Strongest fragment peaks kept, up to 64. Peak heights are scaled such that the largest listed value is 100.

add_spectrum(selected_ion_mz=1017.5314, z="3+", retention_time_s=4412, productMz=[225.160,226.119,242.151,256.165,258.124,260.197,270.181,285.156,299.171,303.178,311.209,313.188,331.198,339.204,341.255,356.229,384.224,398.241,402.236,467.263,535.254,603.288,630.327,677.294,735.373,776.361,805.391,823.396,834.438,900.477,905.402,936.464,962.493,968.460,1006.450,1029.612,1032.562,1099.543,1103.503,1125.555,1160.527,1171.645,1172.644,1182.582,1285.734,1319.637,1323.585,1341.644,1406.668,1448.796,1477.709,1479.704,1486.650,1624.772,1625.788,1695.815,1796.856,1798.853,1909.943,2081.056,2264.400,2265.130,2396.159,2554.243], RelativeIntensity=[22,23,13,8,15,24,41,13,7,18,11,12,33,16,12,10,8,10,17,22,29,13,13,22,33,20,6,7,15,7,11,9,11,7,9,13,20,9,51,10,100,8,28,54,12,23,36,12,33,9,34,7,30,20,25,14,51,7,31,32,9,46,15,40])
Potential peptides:
  IGVVGAGTMGQGIITAFASHGYQVTVC(cam)DIK	90%
Molecular formula: C134H216N36O41S2
Monoisotopic mass: 3049.5365 Da
Protein match: 3-hydroxybutyryl-CoA dehydrogenase (hbd, A0A0B7GU11)
Measured neutral mass: 3049.572 Da
Ion assignments:
- y2, 260.197
- y4, 535.254
- y6, 735.373
- y7, 834.438
- y8, 962.493
- y9, 1125.555
- y10, 1182.582
- y11, 1319.637
- y12, 1406.668
- y13, 1477.709
- y14, 1624.772
- y15, 1695.815
- y16, 1796.856
- y17, 1909.943
- y21, 2265.130
- y22, 2396.159
- y24, 2554.243
- y26++, 1341.644
- b3, 270.181
- internal GVV, 256.165
- internal VGAG, 285.156
- internal QGI, 299.171
- internal GVVG, 313.188
- y14 isotope, 1625.788

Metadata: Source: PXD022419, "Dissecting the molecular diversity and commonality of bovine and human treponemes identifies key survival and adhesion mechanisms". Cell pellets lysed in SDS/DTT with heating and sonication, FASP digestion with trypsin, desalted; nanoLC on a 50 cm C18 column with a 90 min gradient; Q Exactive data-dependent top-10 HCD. The sample: organism: Treponema phagedenis; material: cell pellet. Protein digestion was performed with trypsin. Which instrument? Q Exactive.